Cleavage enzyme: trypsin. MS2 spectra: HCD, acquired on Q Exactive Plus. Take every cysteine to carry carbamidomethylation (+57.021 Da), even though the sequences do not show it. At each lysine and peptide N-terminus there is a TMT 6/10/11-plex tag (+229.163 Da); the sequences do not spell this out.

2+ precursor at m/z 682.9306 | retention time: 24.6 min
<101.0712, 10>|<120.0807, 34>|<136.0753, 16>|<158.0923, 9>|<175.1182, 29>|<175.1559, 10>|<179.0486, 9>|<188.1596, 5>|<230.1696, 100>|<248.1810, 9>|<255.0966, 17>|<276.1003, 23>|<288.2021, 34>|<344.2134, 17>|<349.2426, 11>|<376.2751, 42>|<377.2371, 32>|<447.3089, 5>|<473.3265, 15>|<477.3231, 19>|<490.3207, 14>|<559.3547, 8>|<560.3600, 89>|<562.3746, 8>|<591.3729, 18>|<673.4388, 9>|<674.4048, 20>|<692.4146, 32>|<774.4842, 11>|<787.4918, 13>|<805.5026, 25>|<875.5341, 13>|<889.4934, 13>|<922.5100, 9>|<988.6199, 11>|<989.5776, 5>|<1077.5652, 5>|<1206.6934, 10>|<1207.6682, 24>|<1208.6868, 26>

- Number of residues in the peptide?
  Peptide length = 8 residues.

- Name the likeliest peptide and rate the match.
  FLTTIPSK
Posterior probability: 0.99

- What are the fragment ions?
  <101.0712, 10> n/a|<120.0807, 34> F immonium|<136.0753, 16> n/a|<158.0923, 9> n/a|<175.1182, 29> n/a|<175.1559, 10> n/a|<179.0486, 9> n/a|<188.1596, 5> n/a|<230.1696, 100> whole tag|<248.1810, 9> n/a|<255.0966, 17> n/a|<276.1003, 23> n/a|<288.2021, 34> n/a|<344.2134, 17> n/a|<349.2426, 11> a1|<376.2751, 42> y1|<377.2371, 32> b1|<447.3089, 5> n/a|<473.3265, 15> n/a|<477.3231, 19> n/a|<490.3207, 14> b2|<559.3547, 8> n/a|<560.3600, 89> y3|<562.3746, 8> n/a|<591.3729, 18> b3|<673.4388, 9> y4|<674.4048, 20> prec-NH3²⁺|<692.4146, 32> b4|<774.4842, 11> y5|<787.4918, 13> b5-H2O|<805.5026, 25> b5|<875.5341, 13> y6|<889.4934, 13> n/a|<922.5100, 9> n/a|<988.6199, 11> y7|<989.5776, 5> b7|<1077.5652, 5> n/a|<1206.6934, 10> n/a|<1207.6682, 24> n/a|<1208.6868, 26> n/a

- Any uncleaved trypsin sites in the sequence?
  No, none.

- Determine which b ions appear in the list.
  b1, b2, b3, b4, b5 and b7.